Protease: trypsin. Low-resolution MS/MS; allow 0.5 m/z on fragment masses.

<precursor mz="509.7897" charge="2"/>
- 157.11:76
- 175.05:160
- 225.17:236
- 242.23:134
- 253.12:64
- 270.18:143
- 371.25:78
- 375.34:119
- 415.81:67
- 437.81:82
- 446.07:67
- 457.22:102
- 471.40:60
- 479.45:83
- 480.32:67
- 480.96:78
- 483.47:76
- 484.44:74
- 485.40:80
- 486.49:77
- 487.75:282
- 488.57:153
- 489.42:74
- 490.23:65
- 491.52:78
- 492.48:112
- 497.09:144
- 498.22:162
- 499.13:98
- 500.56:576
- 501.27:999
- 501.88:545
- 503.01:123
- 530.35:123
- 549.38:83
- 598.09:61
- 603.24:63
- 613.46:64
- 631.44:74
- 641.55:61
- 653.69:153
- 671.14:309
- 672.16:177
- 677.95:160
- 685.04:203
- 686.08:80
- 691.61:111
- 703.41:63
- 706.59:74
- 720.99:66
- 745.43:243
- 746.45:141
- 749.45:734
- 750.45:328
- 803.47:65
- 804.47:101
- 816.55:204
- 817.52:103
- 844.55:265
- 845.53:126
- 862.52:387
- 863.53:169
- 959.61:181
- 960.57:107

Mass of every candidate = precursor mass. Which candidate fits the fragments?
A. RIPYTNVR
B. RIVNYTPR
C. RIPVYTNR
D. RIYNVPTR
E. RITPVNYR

Best fit: A
Count of matched b and y ions: 10 for A, 8 for B, 6 for C, 6 for D and 7 for E.

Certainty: 99%
Fragment ions: 175.05: y1, 749.45: y6, 375.34: y6++, 862.52: y7, 270.18: b2, 530.35: b4, 631.44: b5, 745.43: b6, 844.55: b7, 157.11: y1-H2O, 371.25: y3-NH3, 471.40: y4-H2O, 253.12: b2-NH3, 613.46: b5-H2O, 242.23: a2, 816.55: a7, 501.27: parent-H2O++, 746.45: b6 isotope, 750.45: y6 isotope, 863.53: y7 isotope